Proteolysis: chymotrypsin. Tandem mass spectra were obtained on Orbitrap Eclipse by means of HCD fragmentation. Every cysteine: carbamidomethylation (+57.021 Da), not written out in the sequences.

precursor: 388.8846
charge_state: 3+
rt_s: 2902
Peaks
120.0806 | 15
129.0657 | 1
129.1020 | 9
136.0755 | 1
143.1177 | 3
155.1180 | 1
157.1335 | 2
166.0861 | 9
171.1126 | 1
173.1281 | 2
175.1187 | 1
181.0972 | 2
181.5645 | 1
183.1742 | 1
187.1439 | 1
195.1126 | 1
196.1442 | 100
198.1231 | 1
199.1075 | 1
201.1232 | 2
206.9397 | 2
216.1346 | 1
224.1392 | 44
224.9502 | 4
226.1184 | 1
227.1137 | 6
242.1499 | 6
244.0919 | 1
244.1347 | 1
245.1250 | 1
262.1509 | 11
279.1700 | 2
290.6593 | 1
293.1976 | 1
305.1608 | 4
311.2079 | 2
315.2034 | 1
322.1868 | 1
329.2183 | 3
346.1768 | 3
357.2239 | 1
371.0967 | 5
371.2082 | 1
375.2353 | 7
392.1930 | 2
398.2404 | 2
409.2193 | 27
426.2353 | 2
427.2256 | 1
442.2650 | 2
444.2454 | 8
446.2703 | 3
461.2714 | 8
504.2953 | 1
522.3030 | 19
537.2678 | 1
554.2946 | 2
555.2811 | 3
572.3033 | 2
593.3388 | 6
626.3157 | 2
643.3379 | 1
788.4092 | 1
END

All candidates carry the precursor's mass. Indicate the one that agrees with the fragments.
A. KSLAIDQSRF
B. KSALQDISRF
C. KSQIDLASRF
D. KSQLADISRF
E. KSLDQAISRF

KSLDQAISRF, listed as E. Looking at matched b and y ions, we get 6 for A, 6 for B, 6 for C, 6 for D and 10 for E.

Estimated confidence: very high
Fragment annotation: 120.0806 = Imm-F; 166.0861 = y1; 198.1231 = b2-H2O; 199.1075 = b2-NH3; 216.1346 = b2; 305.1608 = y2-NH3; 311.2079 = b3-H2O; 322.1868 = y2; 329.2183 = b3; 357.2239 = internal-ISR; 392.1930 = y3-NH3; 409.2193 = y3; 426.2353 = b4-H2O; 444.2454 = b4; 504.2953 = y4-H2O; 522.3030 = y4; 554.2946 = b5-H2O; 555.2811 = b5-NH3; 572.3033 = b5; 593.3388 = y5; 626.3157 = b6-NH3; 643.3379 = b6